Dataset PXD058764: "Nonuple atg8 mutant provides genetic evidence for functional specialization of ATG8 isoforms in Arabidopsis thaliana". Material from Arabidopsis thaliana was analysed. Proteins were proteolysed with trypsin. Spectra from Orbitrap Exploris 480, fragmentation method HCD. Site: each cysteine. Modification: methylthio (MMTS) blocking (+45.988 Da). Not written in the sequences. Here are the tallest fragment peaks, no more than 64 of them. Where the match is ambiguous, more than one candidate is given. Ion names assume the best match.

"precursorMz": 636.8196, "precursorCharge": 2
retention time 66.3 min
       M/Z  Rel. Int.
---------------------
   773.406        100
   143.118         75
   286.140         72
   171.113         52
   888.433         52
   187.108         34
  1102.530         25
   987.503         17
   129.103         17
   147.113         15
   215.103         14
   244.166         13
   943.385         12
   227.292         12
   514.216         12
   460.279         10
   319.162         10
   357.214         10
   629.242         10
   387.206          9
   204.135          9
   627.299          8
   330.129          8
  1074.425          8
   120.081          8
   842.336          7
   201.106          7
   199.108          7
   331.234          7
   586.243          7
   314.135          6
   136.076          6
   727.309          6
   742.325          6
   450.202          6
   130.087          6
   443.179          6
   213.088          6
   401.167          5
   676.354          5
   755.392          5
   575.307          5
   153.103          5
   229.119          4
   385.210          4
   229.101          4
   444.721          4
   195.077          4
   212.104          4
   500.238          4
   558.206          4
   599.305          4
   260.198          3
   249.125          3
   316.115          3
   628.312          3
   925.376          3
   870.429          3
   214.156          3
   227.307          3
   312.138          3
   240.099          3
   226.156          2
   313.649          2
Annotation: 147.113 y1 | 260.198 y2 | 331.234 y3 | 460.279 y4 | 575.307 y5 | 676.354 y6 | 773.406 y7 | 387.206 y7^2+ | 888.433 y8 | 444.721 y8^2+ | 987.503 y9 | 1102.530 y10 | 171.113 b2 | 286.140 b3 | 385.210 b4 | 500.238 b5 | 129.103 y1-H2O | 130.087 y1-NH3 | 755.392 y7-H2O | 870.429 y8-H2O | 599.305 y11-H2O^2+ | 153.103 b2-H2O | 925.376 b9-NH3 | 143.118 a2 | 357.214 a4 | 628.312 p-NH3^2+ | 187.108 int DV-CO | 199.108 int PT | 213.088 int DP | 215.103 int DV | 229.119 int LD | 314.135 int DPT | 316.115 int N(deam)EA | 330.129 int DVD | 443.179 int PTN(deam)E | 514.216 int PTN(deam)EA | 627.299 int PTN(deam)EAL
Top candidate: GLDVDPTN(deam)EALK (99%)
Molecular formula: C54H89N13O22
Mass error: +0.1 ppm
Explained intensity: 79%
Backbone bonds with an ion: 10 of 11
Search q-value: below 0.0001
Residues the ladder does not order: G1-L2